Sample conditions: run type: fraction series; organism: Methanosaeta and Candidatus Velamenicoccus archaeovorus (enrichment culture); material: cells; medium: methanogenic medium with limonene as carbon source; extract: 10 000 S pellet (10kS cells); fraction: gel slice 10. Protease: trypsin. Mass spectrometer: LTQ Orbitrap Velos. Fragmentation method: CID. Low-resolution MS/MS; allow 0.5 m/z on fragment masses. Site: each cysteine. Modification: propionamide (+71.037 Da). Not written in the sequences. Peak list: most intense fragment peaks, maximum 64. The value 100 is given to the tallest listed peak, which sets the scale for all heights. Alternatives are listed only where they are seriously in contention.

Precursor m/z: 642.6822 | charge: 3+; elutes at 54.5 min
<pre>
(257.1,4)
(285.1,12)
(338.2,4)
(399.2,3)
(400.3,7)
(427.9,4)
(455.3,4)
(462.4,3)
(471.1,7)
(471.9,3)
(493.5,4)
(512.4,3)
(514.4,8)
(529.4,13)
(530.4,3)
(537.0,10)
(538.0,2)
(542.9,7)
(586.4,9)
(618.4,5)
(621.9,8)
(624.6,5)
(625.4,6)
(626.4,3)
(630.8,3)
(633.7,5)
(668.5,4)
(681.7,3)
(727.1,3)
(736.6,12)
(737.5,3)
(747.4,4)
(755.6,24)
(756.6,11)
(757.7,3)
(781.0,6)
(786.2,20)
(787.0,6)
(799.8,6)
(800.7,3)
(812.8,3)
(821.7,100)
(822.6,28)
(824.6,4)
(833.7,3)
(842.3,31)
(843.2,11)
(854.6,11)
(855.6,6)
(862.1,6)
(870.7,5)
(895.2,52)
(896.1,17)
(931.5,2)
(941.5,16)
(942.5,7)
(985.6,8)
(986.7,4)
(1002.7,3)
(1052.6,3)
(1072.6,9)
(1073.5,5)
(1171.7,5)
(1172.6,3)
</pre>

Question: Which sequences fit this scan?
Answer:
* HFAVSNADVMVILERPK 0.99

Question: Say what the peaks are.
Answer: b2 (285.1), b3-H2O (338.2), y3 (400.3), b4 (455.3), y8²⁺ (493.5), y4 (529.4), y4 isotope (530.4), b10²⁺ (537.0), y9²⁺ (542.9), b11²⁺ (586.4), y5-NH3 (625.4), y5-NH3 isotope (626.4), y13²⁺ (736.6), y6 (755.6), y6 isotope (756.6), y14²⁺ (786.2), y15²⁺ (821.7), b8 or b15²⁺ (842.3), y7 (854.6), y7 isotope (855.6), y16²⁺ (895.2), b9 (941.5), b9 isotope (942.5), y8 (985.6), y8 isotope (986.7), b10 (1072.6), b10 isotope (1073.5), b11 (1171.7), b11 isotope (1172.6)